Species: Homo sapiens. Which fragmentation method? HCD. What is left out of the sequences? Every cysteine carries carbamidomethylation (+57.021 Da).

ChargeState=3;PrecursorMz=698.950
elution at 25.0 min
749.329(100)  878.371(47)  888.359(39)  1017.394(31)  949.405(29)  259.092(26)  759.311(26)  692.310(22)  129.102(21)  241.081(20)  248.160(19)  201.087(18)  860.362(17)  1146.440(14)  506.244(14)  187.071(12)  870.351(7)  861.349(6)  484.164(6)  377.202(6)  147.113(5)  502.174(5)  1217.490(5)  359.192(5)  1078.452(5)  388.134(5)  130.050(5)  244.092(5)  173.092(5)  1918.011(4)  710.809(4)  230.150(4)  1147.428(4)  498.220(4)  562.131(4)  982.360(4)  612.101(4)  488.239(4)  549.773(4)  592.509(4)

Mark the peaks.
129.102 y1-H2O; 147.113 y1; 173.092 internal EA-CO; 187.071 internal EG; 201.087 internal EA; 230.150 a2; 241.081 internal EE-H2O; 244.092 internal EGG; 248.160 y2; 259.092 internal EE; 359.192 a3; 377.202 y3; 388.134 internal EEE; 488.239 y4-H2O; 498.220 b4-H2O; 506.244 y4; 692.310 y6; 749.329 y7; 759.311 b7; 860.362 y8-H2O; 861.349 y8-NH3; 870.351 b8-H2O; 878.371 y8; 888.359 b8; 949.405 y9; 1017.394 b9; 1078.452 y10; 1146.440 b10

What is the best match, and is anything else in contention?
KEEEGGEEEEAEGGEEETK, probability 0.90

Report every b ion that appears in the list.
b7, b8, b9 and b10.

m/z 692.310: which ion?
The m/z 692.310 peak is y6, meaning the last 6 residues (GEEETK), charge 1+.

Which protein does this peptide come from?
Neurofilament heavy polypeptide (NEFH, P12036), residues 484 to 502.